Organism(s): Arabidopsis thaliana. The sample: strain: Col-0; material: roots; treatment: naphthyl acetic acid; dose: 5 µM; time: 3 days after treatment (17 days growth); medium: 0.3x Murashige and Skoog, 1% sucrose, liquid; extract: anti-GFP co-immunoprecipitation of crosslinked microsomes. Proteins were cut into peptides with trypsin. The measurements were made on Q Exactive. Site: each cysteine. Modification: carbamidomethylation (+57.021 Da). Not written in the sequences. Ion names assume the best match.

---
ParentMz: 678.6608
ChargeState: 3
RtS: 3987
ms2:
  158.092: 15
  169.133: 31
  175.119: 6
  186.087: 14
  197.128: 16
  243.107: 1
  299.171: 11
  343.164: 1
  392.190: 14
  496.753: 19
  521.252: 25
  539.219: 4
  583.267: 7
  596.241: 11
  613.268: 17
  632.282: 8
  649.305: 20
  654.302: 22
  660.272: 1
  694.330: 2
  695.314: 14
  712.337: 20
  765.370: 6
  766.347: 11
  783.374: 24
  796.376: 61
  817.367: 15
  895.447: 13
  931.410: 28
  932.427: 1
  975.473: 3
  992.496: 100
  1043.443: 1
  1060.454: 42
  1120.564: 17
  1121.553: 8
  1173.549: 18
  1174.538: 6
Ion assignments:
ion	m/z
y9+	992.50
y7+	796.38
internal PV-CO	169.13
y5+	521.25
b8+	783.37
b7+	712.34
y6+	649.31
y9++	496.75
b6+	613.27
y11+	1120.56
internal PV	197.13
y1-NH3+	158.09
b7-NH3+	695.31
internal QG	186.09
y8+	895.45
b6-NH3+	596.24
b8-NH3+	766.35
y6-NH3+	632.28
y1+	175.12
b8-H2O+	765.37
b5-NH3+	539.22
y9-NH3+	975.47
b7-H2O+	694.33
internal QN	243.11
Top candidate: QQNQGGVAMGAPVFQGGMTR
Confidence in the match: 99%
Could also be: n/a
Calculated mass: 2032.9571 Da
Error: +1.7 ppm
Bonds covered: 10 of 19
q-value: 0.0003
Measured neutral mass: 2032.961 Da